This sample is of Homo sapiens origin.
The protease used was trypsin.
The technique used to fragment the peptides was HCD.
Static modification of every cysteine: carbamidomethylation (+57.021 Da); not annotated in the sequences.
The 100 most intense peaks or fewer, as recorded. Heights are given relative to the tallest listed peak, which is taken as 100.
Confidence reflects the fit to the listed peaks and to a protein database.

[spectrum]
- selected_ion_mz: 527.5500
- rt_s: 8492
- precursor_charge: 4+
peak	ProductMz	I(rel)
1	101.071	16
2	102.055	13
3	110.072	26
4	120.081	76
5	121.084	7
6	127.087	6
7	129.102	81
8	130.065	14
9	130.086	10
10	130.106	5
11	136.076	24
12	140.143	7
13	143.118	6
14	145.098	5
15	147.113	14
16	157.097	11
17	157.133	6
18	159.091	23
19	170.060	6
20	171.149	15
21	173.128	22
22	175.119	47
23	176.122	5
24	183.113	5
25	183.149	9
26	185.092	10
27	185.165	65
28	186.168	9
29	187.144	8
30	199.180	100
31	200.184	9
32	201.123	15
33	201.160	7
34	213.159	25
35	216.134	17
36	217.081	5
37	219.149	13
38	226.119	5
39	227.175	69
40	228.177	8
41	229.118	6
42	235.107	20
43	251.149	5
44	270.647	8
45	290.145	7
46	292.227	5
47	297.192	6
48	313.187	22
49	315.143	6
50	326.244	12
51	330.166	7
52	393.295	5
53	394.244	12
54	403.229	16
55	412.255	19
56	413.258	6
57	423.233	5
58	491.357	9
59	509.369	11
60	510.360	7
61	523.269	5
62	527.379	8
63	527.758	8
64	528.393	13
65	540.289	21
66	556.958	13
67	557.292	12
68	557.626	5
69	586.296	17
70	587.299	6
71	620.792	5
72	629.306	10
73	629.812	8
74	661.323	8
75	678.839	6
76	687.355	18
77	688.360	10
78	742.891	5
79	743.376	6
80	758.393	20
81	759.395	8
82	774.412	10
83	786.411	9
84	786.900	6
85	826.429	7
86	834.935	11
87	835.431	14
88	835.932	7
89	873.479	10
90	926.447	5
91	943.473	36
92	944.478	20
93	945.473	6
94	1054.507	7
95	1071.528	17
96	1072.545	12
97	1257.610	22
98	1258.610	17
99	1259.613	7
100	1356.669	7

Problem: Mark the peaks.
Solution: 175.119 (y1), 290.145 (y2), 403.229 (y3), 540.289 (y4), 270.647 (y4^2), 687.355 (y5), 758.393 (y6), 943.473 (y8), 1071.528 (y9), 1257.610 (y10), 629.306 (y10^2), 1356.669 (y11), 678.839 (y11^2), 742.891 (y12^2), 786.411 (y13^2), 834.935 (y14^2), 556.958 (y14^3), 227.175 (b2), 326.244 (b3), 926.447 (y8-NH3), 1054.507 (y9-NH3), 620.792 (y10-NH3^2), 199.180 (a2), 157.097 (internal PS-CO), 185.092 (internal PS), 185.165 (internal LV-CO), 201.123 (internal LD-CO), 213.159 (internal LV), 216.134 (internal SK), 229.118 (internal LD), 251.149 (internal HL), 313.187 (internal PSK), 315.143 (internal WQ), 412.255 (internal PSKV), 101.071 (imm Q), 110.072 (imm H), 120.081 (imm F), 159.091 (imm W), 121.084 (imm F 13C), 176.122 (y1 13C), 186.168 (internal LV-CO 13C), 200.184 (a2 13C), 228.177 (b2 13C), 413.258 (internal PSKV 13C), 557.292 (y14^3 13C), 557.626 (y14^3 13C2), 629.812 (y10^2 13C), 688.360 (y5 13C), 759.395 (y6 13C), 835.431 (y14^2 13C), 835.932 (y14^2 13C2), 944.478 (y8 13C), 945.473 (y8 13C2), 1258.610 (y10 13C), 1259.613 (y10 13C2)

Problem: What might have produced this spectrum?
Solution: ILVIPSKVWQGQAFHLDR 99%